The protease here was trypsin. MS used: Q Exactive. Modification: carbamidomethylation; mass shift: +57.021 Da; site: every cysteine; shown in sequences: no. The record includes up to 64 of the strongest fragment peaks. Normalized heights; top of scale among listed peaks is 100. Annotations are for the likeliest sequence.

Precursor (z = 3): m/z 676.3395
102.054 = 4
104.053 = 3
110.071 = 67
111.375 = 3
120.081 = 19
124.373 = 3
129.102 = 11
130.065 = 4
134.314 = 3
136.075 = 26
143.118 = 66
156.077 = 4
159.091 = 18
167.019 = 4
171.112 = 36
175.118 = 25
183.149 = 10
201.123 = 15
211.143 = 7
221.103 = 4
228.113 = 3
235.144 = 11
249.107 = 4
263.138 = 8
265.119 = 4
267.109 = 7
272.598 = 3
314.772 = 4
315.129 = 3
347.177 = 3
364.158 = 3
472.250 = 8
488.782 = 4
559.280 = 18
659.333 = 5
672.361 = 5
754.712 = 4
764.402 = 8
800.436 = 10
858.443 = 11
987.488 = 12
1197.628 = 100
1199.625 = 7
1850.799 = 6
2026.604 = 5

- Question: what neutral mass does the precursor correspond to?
  M = (m/z − 1.00728) × 3 = 2025.997 Da.

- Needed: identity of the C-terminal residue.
  Residue: arginine (R).

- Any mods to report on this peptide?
  None.

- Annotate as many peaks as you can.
  * 175.118 = y1+
* 472.250 = y4+
* 559.280 = y5+
* 672.361 = y6+
* 858.443 = y7+
* 987.488 = y8+
* 1197.628 = y10+
* 171.112 = b2+
* 228.113 = y4-NH3++
* 659.333 = y11-NH3++
* 143.118 = a2+
* 183.149 = int. PL-CO
* 201.123 = int. LS
* 211.143 = int. PL
* 235.144 = int. VY-CO
* 263.138 = int. VY
* 267.109 = int. EH
* 364.158 = int. EHP
* 102.054 = imm(E)
* 104.053 = imm(M)
* 110.071 = imm(H)
* 136.075 = imm(Y)
* 159.091 = imm(W)

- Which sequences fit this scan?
  AVVYMEHPLEWLSPAER
How sure: 0.99

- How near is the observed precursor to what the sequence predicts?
  The theoretical m/z is 676.3400, which gives an error of -0.8 ppm.

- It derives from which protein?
  Apolipoprotein N-acyltransferase (lnt, A0AA87NPI8, Treponema medium), residues 530 to 546.

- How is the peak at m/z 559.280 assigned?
  m/z 559.280 is due to y5+, that is, the last 5 residues (SPAER), charge 1+.